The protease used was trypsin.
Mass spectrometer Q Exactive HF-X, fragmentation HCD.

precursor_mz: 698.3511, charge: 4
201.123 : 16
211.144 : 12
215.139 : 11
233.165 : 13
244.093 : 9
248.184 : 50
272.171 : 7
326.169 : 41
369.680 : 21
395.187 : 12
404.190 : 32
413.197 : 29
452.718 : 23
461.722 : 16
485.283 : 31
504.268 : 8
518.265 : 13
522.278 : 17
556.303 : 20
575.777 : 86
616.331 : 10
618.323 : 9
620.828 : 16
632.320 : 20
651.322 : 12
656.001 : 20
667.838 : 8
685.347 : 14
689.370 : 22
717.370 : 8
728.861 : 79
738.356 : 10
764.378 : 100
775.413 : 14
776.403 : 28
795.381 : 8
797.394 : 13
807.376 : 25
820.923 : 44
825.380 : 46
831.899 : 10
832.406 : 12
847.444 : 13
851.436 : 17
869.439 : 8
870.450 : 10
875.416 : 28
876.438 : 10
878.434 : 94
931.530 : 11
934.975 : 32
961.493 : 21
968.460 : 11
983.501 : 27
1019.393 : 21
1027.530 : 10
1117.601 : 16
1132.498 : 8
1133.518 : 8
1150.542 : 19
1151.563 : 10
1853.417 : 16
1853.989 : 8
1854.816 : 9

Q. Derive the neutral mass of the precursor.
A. The m/z less the proton mass (1.00728), all multiplied by 4, is 2789.375 Da.

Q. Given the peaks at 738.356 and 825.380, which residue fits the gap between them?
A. Delta = 87.024; match: serine (S) (residue mass 87.032).

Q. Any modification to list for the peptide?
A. No reportable modification.

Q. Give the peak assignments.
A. [(616.331, "y5+"), (556.303, "y9++"), (620.828, "y10++ +E"), (685.347, "y11++ +E"), (728.861, "y12++ +S"), (764.378, "y13++ +A"), (820.923, "y14++ +L"), (878.434, "y15++ +D"), (934.975, "y16++ +L"), (983.501, "y17++ +P"), (656.001, "y17+++"), (522.278, "b4+"), (651.322, "b5+ +E"), (326.169, "b5++"), (738.356, "b6+ +S"), (369.680, "b6++"), (825.380, "b7+ +S"), (413.197, "b7++"), (461.722, "b8++ +P"), (518.265, "b9++ +L"), (1150.542, "b10+ +D"), (575.777, "b10++"), (632.320, "b11++ +L"), (667.838, "b12++ +A"), (869.439, "y15-H2O++"), (504.268, "b4-H2O+"), (807.376, "b7-H2O+"), (404.190, "b7-H2O++"), (452.718, "b8-H2O++"), (1133.518, "b10-NH3+"), (797.394, "a7+"), (211.144, "int PL")]

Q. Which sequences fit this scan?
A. DRIHESSPLDLASEEPERLPCLQR
How sure: 0.99